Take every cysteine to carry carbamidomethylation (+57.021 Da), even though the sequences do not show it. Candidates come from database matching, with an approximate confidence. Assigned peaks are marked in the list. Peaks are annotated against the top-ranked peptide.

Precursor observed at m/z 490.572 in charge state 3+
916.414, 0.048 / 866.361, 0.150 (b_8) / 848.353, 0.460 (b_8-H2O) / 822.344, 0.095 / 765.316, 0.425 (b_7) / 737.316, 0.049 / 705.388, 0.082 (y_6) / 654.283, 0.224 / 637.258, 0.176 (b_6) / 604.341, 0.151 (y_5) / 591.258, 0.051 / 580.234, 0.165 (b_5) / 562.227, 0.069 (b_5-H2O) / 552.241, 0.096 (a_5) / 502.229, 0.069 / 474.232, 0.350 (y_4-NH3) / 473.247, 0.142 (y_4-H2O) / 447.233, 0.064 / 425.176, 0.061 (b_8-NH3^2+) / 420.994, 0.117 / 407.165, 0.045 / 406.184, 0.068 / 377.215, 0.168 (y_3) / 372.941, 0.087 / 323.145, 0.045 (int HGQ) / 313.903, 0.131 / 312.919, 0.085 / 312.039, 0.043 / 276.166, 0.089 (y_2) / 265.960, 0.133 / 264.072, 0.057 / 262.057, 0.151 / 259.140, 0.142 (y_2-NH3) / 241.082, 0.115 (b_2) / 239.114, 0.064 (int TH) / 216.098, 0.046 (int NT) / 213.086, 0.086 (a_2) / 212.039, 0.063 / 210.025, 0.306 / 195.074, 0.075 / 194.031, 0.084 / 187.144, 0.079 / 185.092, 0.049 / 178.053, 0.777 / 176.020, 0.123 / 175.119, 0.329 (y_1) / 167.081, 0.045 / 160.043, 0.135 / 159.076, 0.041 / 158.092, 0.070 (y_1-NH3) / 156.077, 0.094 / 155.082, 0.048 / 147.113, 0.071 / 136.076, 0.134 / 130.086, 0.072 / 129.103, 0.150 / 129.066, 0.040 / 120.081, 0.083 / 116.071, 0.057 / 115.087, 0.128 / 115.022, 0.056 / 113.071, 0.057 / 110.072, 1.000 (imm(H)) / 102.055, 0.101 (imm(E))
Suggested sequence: (pyro)-QETTHGQTINTTR, probability 99%
PTMs: cyclisation to pyroglutamate on the N-terminus | Monoisotopic mass: 1468.6906 Da | Explained intensity: 52% | Cleavages seen: 8 of 12 | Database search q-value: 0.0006 | Stretches of unproven order: Q1-E2, T3-H5, I9-N10

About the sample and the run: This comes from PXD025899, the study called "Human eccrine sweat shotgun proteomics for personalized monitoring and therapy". Organism(s): Homo sapiens. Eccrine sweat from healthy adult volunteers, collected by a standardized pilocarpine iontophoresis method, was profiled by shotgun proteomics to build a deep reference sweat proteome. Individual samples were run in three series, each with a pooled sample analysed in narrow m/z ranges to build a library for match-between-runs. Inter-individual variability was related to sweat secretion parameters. Enzyme: trypsin. Instrument | Q Exactive Plus. Fragment peaks have been charge-reduced to 1+ wherever their charge could be determined.